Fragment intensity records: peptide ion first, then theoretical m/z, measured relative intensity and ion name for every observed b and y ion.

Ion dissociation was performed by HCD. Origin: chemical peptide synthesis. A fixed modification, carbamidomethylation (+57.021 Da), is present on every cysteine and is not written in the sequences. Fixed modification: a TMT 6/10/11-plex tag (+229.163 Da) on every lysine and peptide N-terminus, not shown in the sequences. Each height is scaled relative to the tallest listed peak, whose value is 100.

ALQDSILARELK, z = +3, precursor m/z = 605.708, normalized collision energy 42
	301.207(80) "b1"
	376.276(74) "y1"
	387.755(8) "y4^2"
	414.291(46) "b2"
	423.274(15) "y5^2"
	479.816(11) "y6^2"
	489.360(44) "y2"
	536.358(4) "y7^2"
	542.350(24) "b3"
	579.874(100) "y8^2"
	599.361(12) "b9^2"
	618.402(37) "y3"
	637.388(8) "y9^2"
	657.377(80) "b4"
	663.883(7) "b10^2"
	701.417(12) "y10^2"
	720.425(4) "b11^2"
	744.409(55) "b5"
	757.959(19) "y11^2"
	774.503(2) "y4"
	845.541(4) "y5"
	857.493(27) "b6"
	958.625(4) "y6"
	970.577(7) "b7"
	1041.614(4) "b8"
	1071.709(1) "y7"
	1158.741(3) "y8"
	1273.768(3) "y9"

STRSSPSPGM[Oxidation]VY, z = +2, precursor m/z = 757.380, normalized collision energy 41
	182.081(19) "y1"
	281.150(12) "y2"
	317.202(18) "b1"
	418.250(5) "b2"
	423.238(3) "b6^2"
	466.754(24) "b7^2"
	515.280(7) "b8^2"
	543.791(100) "b9^2"
	574.351(6) "b3"
	582.259(4) "y5"
	617.308(22) "b10^2"
	661.383(2) "b4"
	748.415(6) "b5"
	845.468(1) "b6"
	932.500(13) "b7"
	1029.553(2) "b8"
	1086.574(13) "b9"
	1233.609(1) "b10"

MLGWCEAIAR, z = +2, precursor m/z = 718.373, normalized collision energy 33
	175.119(100) "y1"
	246.156(13) "y2"
	361.211(93) "b1"
	430.277(56) "y4"
	474.295(46) "b2"
	531.316(24) "b3"
	559.320(5) "y5"
	717.396(35) "b4"
	877.426(13) "b5"
	905.430(11) "y7"
	962.451(43) "y8"
	1006.469(29) "b6"
	1075.535(43) "y9"
	1077.506(39) "b7"
	1190.590(15) "b8"
	1261.627(15) "b9"

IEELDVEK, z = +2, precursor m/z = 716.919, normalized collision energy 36
	343.254(43) "b1"
	376.276(48) "y1"
	472.297(37) "b2"
	505.318(30) "y2"
	601.339(44) "b3"
	604.387(73) "y3"
	714.424(23) "b4"
	719.414(35) "y4"
	829.450(100) "b5"
	832.498(29) "y5"
	928.519(27) "b6"
	961.540(23) "y6"
	1057.562(33) "b7"
	1090.583(49) "y7"

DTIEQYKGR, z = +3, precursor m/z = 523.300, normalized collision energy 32
	175.119(35) "y1"
	232.140(6) "y2"
	295.203(5) "y3^2"
	345.197(35) "b1"
	376.734(9) "y4^2"
	440.764(79) "y5^2"
	446.245(47) "b2"
	505.285(13) "y6^2"
	559.329(69) "b3"
	561.827(17) "y7^2"
	612.351(100) "y8^2"
	668.879(47) "b7^2"
	688.371(99) "b4"
	697.390(67) "b8^2"
	752.462(7) "y4"
	816.430(35) "b5"
	979.493(10) "b6"
	1009.563(11) "y6"

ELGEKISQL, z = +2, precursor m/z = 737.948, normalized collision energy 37
	132.102(3) "y1"
	260.160(3) "y2"
	347.193(3) "y3"
	359.213(100) "b1"
	472.297(38) "b2"
	508.313(72) "b5^2"
	529.318(14) "b3"
	564.855(63) "b6^2"
	608.371(71) "b7^2"
	672.400(73) "b8^2"
	817.534(22) "y5"
	946.577(9) "y6"
	1003.599(30) "y7"
	1015.619(6) "b5"
	1116.683(29) "y8"
	1128.703(3) "b6"
	1215.735(3) "b7"

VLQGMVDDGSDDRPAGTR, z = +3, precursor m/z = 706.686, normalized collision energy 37
	175.119(41) "y1"
	251.143(4) "y5^2"
	276.167(1) "y2"
	329.193(64) "y6^2"
	329.239(43) "b1"
	333.188(6) "y3"
	386.707(75) "y7^2"
	404.225(6) "y4"
	442.323(27) "b2"
	444.220(3) "y8^2"
	487.736(2) "y9^2"
	501.278(54) "y5"
	516.247(100) "y10^2"
	570.381(21) "b3"
	573.760(44) "y11^2"
	627.403(48) "b4"
	631.274(2) "y12^2"
	657.379(12) "y6"
	680.808(2) "y13^2"
	758.443(32) "b5"
	772.406(7) "y7"
	774.839(6) "y15^2"
	809.391(7) "b13^2"
	838.868(5) "y16^2"
	857.512(7) "b6"
	887.433(2) "y8"
	895.410(16) "y17^2"
	972.539(18) "b7"
	1031.486(6) "y10"
	1087.566(22) "b8"
	1144.587(2) "b9"
	1346.646(8) "b11"
	1461.673(4) "b12"

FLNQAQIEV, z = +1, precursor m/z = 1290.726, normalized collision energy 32
	377.239(41) "b1"
	490.323(32) "b2"
	604.366(40) "b3"
	732.424(64) "b4"
	803.461(64) "b5"
	914.494(10) "y8"
	931.520(100) "b6"
	1044.604(33) "b7"
	1173.646(26) "b8"

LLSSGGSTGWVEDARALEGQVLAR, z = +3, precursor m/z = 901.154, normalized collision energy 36
	175.119(20) "y1"
	246.156(3) "y2"
	343.254(28) "b1"
	359.240(2) "y3"
	456.338(16) "b2"
	458.309(2) "y4"
	543.370(8) "b3"
	556.830(2) "y10^2"
	592.349(100) "y11^2"
	630.402(5) "b4"
	643.389(18) "y6"
	649.862(11) "y12^2"
	687.424(3) "b5"
	714.384(1) "y13^2"
	744.445(5) "b6"
	763.918(2) "y14^2"
	772.431(6) "y7"
	831.477(6) "b7"
	856.958(2) "y15^2"
	873.455(5) "b15^2"
	885.515(10) "y8"
	908.973(2) "b16^2"
	932.525(6) "b8"
	935.992(2) "y17^2"
	956.552(14) "y9"
	965.515(2) "b17^2"
	979.508(2) "y18^2"
	989.547(17) "b9"
	1008.019(4) "y19^2"
	1030.036(8) "b18^2"
	1036.530(9) "y20^2"
	1058.547(5) "b19^2"
	1080.046(12) "y21^2"
	1122.577(17) "b20^2"
	1123.562(30) "y22^2"
	1172.111(9) "b21^2"
	1175.626(9) "b10"
	1180.104(30) "y23^2"
	1183.691(9) "y11"
	1228.653(8) "b22^2"
	1264.171(10) "b23^2"
	1274.694(18) "b11"
	1298.718(1) "y12"
	1403.737(4) "b12"
	1518.764(15) "b13"

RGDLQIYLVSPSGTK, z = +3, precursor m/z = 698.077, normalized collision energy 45
	279.664(38) "b3^2"
	336.206(9) "b4^2"
	359.718(3) "y5^2"
	376.276(23) "y1"
	400.235(100) "b5^2"
	456.777(31) "b6^2"
	477.323(10) "y2"
	534.345(25) "y3"
	538.309(19) "b7^2"
	558.320(23) "b3"
	594.851(2) "b8^2"
	621.377(35) "y4"
	671.404(12) "b4"
	718.430(27) "y5"
	799.462(48) "b5"
	805.462(13) "y6"
	904.530(3) "y7"
	912.546(17) "b6"
	1075.610(10) "b7"
	1188.694(2) "b8"

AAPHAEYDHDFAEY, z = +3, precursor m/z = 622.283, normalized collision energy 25
	182.081(62) "y1"
	303.682(49) "b4^2"
	311.124(14) "y2"
	339.200(22) "b5^2"
	372.244(8) "b2"
	382.161(5) "y3"
	403.722(16) "b6^2"
	469.297(11) "b3"
	485.253(3) "b7^2"
	542.767(8) "b8^2"
	606.356(5) "b4"
	611.296(14) "b9^2"
	668.810(51) "b10^2"
	742.344(43) "b11^2"
	777.862(81) "b12^2"
	842.384(100) "b13^2"
	1059.405(3) "y8"
	1084.526(3) "b8"
	1188.448(5) "y9"
	1259.485(8) "y10"

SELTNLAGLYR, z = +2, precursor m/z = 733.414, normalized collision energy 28
	175.119(100) "y1"
	317.202(44) "b1"
	338.182(12) "y2"
	446.245(84) "b2"
	451.266(5) "y3"
	508.288(61) "y4"
	559.329(37) "b3"
	579.325(18) "y5"
	660.377(26) "b4"
	692.409(16) "y6"
	774.419(38) "b5"
	806.452(21) "y7"
	887.504(30) "b6"
	907.500(31) "y8"
	958.541(33) "b7"
	1015.562(43) "b8"
	1020.584(43) "y9"
	1128.646(44) "b9"
	1149.626(22) "y10"
	1291.710(25) "b10"

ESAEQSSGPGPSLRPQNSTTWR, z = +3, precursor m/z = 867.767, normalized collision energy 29
	175.119(100) "y1"
	359.213(50) "b1"
	446.245(25) "b2"
	517.282(25) "b3"
	646.325(75) "b4"
	774.383(50) "b5"
	806.910(50) "b14^2"
	827.426(25) "y15^2"
	861.415(25) "b6"
	914.458(25) "y17^2"
	948.447(25) "b7"
	978.488(50) "y18^2"
	989.480(100) "y8"
	1005.469(75) "b8"
	1121.051(25) "b20^2"
	1122.044(100) "y21^2"
	1214.091(50) "b21^2"